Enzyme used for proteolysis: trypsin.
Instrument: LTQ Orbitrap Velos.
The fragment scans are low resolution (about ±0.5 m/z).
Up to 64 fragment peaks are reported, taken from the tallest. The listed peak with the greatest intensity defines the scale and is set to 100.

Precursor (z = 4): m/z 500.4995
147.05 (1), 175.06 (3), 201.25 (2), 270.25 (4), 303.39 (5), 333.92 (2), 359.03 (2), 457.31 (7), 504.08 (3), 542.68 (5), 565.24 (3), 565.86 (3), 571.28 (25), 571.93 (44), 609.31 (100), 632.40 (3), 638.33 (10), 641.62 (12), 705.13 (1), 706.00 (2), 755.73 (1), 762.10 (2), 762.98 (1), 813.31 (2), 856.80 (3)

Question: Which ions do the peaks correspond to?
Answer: 303.39: y2, 565.24: y4, 504.08: y12+++, 813.31: y13++, 856.80: y14++, 571.28: y14+++, 638.33: y16+++, 270.25: b3-H2O, 609.31: y15+++ or b16+++

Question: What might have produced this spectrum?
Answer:
* SSISDTWGKLEETFDKR: confident, 99%

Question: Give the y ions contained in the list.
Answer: y2, y4, y12, y13, y14 and y16.